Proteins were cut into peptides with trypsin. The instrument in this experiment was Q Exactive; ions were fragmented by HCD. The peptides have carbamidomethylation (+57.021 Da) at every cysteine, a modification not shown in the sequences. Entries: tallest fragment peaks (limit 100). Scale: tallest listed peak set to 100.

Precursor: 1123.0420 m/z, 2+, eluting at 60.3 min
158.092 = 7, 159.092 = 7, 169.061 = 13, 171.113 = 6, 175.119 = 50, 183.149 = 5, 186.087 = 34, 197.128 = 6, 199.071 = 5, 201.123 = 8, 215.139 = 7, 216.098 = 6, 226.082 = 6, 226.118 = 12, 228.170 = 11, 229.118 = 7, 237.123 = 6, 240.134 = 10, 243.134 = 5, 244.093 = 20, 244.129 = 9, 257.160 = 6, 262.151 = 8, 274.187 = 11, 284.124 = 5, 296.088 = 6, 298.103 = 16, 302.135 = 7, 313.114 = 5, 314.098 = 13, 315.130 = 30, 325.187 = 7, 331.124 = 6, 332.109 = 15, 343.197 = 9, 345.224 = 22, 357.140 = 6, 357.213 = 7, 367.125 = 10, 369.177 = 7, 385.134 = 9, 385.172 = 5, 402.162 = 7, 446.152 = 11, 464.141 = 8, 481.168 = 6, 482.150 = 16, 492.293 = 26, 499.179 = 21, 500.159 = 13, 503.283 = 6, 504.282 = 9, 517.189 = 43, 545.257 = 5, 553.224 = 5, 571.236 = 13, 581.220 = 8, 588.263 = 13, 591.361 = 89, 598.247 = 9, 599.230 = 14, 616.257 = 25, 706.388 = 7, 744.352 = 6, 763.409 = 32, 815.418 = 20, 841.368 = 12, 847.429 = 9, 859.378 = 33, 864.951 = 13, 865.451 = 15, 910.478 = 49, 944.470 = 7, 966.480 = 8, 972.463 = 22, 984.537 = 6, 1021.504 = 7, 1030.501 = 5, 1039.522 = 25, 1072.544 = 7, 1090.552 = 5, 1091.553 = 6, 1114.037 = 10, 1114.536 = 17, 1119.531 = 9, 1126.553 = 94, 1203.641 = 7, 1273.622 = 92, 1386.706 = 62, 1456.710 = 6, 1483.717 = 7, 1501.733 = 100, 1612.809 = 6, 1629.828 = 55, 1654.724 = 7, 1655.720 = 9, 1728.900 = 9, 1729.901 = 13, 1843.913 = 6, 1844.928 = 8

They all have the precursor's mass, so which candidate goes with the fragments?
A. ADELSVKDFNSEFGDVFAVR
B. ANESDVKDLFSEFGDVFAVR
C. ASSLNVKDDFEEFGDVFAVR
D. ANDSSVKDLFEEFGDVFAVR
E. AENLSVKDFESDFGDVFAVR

B, that is, ANESDVKDLFSEFGDVFAVR. Matched fragment ions of the b and y series: 12 for A, 29 for B, 11 for C, 12 for D and 10 for E.

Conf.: 99%
Labelled peaks: y13 1501.733, y10 1126.553, y11 1273.622, y5 591.361, y12 1386.706, y14 1629.828, y1 175.119, y8 910.478, b5 517.189, b2 186.087, b8 859.378, y7 763.409, b3 315.130, y4 492.293, b6 616.257, y9 1039.522, y3 345.224, b9 972.463, b5-18 499.179, y14(2+) 815.418, int NE 244.093, precursor-17(2+) 1114.536, b3-17 298.103, int ESD 332.109, y15(2+) 13C 865.451, b6-17 599.230, int ESD-18 314.098, b5-17 500.159, a6 588.263, b2-17 169.061, y15(2+) 864.951, y15 13C 1729.901, b8-18 841.368, int VK 228.170, int NESD 446.152, y2 274.187, precursor-18(2+) 1114.037, b10 1119.531, b6-18 598.247, int KDLF 504.282, y15 1728.900, int DVK 343.197, b4-17 385.134, b15 13C 1655.720, int KD 244.129, int DL-28 201.123, y16 13C 1844.928, a9 944.470, y6 706.388, b15 1654.724, y9-18 1021.504, int KDL 357.213, int SDV 302.135, b4 402.162, int DL 229.118, y13-18 1483.717, a2 158.092, y2-17 257.160, int NE-28 216.098, int NE-18 226.082, int NES 331.124, y16 1843.913, int AV 171.113, b7 744.352, y14-17 1612.809, int NES-18 313.114, int SDV-18 284.124, y18(2+) 1030.501